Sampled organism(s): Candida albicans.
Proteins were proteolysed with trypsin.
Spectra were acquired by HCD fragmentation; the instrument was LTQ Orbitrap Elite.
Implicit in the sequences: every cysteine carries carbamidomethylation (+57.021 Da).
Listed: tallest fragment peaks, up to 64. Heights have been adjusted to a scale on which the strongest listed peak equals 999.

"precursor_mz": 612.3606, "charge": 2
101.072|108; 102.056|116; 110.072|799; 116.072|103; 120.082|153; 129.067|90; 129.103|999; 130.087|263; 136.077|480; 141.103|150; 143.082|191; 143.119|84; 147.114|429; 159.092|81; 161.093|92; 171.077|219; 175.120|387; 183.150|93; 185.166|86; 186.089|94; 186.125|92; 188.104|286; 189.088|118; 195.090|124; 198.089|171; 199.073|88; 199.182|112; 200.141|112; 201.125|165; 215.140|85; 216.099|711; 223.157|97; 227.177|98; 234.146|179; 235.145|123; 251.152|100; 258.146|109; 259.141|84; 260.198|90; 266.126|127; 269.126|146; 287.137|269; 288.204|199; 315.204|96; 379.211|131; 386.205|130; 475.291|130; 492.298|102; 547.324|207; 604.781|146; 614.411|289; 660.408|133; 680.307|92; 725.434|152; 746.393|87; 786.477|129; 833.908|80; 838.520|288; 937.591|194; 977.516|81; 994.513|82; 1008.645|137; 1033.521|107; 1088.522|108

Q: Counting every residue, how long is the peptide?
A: Residue count: 11.

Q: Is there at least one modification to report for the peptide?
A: Modifications to report: none.

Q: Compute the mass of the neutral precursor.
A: From (m/z − 1.00728) × 2 we get 1222.707 Da.

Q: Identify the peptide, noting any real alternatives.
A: {"NTAVLIHQISK": "near certain"}

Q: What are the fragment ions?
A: {"101.072": "immonium Q", "110.072": "immonium H", "129.103": "y1-H2O", "130.087": "y1-NH3", "147.114": "y1", "188.104": "a2", "198.089": "b2-H2O", "199.073": "b2-NH3", "216.099": "b2", "234.146": "y2", "259.141": "a3", "269.126": "b3-H2O", "287.137": "b3", "379.211": "internal IHQ", "386.205": "b4", "475.291": "y4", "492.298": "internal LIHQ", "725.434": "y6", "838.520": "y7", "937.591": "y8"}